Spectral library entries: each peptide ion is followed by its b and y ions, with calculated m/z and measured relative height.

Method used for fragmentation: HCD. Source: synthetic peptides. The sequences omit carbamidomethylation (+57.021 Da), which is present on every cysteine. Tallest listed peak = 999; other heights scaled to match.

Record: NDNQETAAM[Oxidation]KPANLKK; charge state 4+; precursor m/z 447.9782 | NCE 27
147.113  240 (y1),
230.077  250 (b2),
275.208  60 (y2),
335.716  70 (y6++),
339.536  100 (y9+++),
344.120  90 (b3),
363.215  110 (y10+++),
388.292  30 (y3),
396.897  110 (y11+++),
399.763  110 (y7++),
472.179  320 (b4),
473.281  260 (y8++),
482.598  20 (y13+++),
502.335  40 (y4),
508.800  949 (y9++),
520.612  20 (y14+++),
544.318  999 (y10++),
573.372  20 (y5),
594.842  669 (y11++),
601.221  220 (b5),
659.363  200 (y12++),
670.425  490 (y6),
702.269  30 (b6),
723.393  30 (y13++),
798.520  110 (y7),
945.555  10 (y8)

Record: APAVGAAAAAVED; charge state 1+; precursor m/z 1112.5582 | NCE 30
169.097  110 (b2),
240.134  200 (b3),
339.203  260 (b4),
396.224  519 (b5),
467.261  749 (b6),
538.298  869 (b7),
609.336  999 (b8),
680.373  819 (b9),
751.410  509 (b10),
850.478  110 (b11)

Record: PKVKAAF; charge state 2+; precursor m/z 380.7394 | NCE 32
166.086  999 (y1),
226.155  300 (b2),
227.163  40 (b4++),
237.123  180 (y2),
262.681  90 (b5++),
298.200  150 (b6++),
308.160  40 (y3),
325.223  180 (b3),
332.213  70 (y6++),
436.255  500 (y4),
453.318  40 (b4),
524.355  80 (b5),
535.324  440 (y5),
595.393  110 (b6),
663.419  589 (y6)

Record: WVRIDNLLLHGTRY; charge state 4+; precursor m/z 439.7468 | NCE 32
182.081  60 (y1),
286.155  10 (b2),
317.159  799 (y5++),
338.182  20 (y2),
373.701  200 (y6++),
430.243  150 (y7++),
439.230  60 (y3),
442.256  10 (b3),
486.785  40 (y8++),
490.944  120 (y12+++),
496.251  859 (y4),
523.967  999 (y13+++),
543.806  80 (y9++),
601.320  30 (y10++),
633.310  649 (y5),
657.862  20 (y11++),
670.367  30 (b5),
746.394  330 (y6),
784.410  40 (b6),
859.478  60 (y7),
897.494  30 (b7)

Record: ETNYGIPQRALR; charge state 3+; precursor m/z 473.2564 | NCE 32
175.119  140 (y1),
231.098  30 (b2),
359.240  30 (y3),
370.730  789 (y6++),
427.272  120 (y7++),
455.783  999 (y8++),
537.314  480 (y9++),
594.336  460 (y10++),
644.860  80 (y11++),
740.453  60 (y6)